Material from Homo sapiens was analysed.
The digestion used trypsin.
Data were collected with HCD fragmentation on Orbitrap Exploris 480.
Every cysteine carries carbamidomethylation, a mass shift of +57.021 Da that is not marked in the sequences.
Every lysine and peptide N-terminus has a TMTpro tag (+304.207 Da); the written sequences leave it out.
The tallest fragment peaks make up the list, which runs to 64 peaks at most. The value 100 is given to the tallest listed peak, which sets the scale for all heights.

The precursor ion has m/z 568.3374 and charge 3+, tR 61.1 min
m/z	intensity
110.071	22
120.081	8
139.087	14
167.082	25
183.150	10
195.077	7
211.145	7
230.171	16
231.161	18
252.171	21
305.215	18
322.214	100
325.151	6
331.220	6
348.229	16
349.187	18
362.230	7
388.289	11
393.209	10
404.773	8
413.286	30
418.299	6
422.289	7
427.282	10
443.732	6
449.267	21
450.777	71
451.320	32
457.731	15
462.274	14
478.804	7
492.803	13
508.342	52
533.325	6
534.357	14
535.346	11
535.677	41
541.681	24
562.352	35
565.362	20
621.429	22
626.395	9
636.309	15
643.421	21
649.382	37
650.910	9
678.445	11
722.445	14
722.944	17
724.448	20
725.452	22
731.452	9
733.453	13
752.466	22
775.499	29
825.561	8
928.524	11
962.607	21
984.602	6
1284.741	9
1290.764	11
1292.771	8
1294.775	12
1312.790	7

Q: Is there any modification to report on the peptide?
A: Yes (phosphorylation on S3).

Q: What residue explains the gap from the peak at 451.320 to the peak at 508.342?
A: The observed gap, 57.022, agrees with the residue mass of glycine (G), 57.021.

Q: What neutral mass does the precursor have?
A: In daltons, 1701.990, from (m/z − 1.00728) × 3.

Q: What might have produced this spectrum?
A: RLS(ph)PIMLGK
Probability: 0.99
Not ruled out: nothing close

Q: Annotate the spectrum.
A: 322.214 is b3-H3PO4++ | 508.342 is y2+ | 535.677 is precursor-H3PO4+++ | 451.320 is y1+ | 752.466 is y4+ | 621.429 is y3+ | 643.421 is b3-H3PO4+ | 962.607 is y6+ | 231.161 is b1++ | 305.215 is cleaved tag | 492.803 is b6-H3PO4++ | 427.282 is b5-H3PO4++ | 984.602 is b6-H3PO4+

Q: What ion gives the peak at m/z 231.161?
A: The identity of the m/z 231.161 peak is b1++: the first residue (R), charge 2+.

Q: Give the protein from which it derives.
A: Desumoylating isopeptidase 1 (DESI1, Q6ICB0), residues 23 to 31.

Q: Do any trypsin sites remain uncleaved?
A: Cleavage did not occur after R1; the total is 1.

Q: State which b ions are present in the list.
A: b1.